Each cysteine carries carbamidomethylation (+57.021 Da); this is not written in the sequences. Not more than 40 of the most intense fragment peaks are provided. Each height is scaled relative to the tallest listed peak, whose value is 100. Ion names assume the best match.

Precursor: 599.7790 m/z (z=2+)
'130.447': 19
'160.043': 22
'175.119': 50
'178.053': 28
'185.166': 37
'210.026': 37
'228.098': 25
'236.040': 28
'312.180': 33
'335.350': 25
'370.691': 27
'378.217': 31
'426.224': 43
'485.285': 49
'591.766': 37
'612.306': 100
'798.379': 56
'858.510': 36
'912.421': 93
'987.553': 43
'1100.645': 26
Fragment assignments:
175.119: y1
312.180: y2
426.224: y3
612.306: y4
798.379: y5
912.421: y6
Likeliest peptide: GASANWWNHR
Assignment confidence: near certain
Modified residues: none; Precursor mass error: +0.5 ppm; Intensity explained: 44%; Bonds covered: 6 of 9; Protein's organism: Homo sapiens

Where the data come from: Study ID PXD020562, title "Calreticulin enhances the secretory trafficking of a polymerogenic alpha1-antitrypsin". Taxon: Homo sapiens. Recorded for this sample: strain: Huh7.5; material: hepatoma cells; treatment: transfected with eYFP-ATZ; extract: GFP-Trap pull-down of eYFP-ATZ. The protease used was trypsin. Fragmentation = HCD.